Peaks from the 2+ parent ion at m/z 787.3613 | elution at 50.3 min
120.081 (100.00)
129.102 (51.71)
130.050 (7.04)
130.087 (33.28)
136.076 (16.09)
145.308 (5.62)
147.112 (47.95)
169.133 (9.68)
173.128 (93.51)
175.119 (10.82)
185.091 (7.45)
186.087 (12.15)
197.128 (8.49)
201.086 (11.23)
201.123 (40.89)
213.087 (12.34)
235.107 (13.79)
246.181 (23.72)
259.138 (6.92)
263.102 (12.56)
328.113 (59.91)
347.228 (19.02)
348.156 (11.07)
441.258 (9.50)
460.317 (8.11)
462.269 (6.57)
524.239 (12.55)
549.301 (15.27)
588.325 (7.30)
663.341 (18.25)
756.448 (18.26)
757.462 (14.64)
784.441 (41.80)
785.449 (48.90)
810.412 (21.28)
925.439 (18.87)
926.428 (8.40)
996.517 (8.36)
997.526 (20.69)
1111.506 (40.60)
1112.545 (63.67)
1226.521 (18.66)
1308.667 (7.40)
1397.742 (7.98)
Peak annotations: y1 (175.119) | y4 (462.269) | y5 (549.301) | y6 (663.341) | y7 (810.412) | y8 (925.439) | y10 (1111.506) | y11 (1226.521) | b2 (201.123) | y2-NH3 (259.138) | a2 (173.128) | Imm-F (120.081)
Hits:
  SLFDGEDFNSSVTR	99%
PTMs: none
Formula: C67H100N18O26
Theoretical neutral mass: 1572.7056 Da
Share of listed intensity explained: 38%
Backbone bonds with an ion: 9 of 13
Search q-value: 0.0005
Neutral mass: 1572.708 Da
Peptide ends: one end was not made by the enzyme
Order not fixed by the main ion series: S1-L2, G5-E6, S11-T13

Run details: The sample: material: conidial surface peptides (trypsin shaving); medium: potato dextrose agar. The protease used was trypsin. The peptides were measured on Q Exactive HF.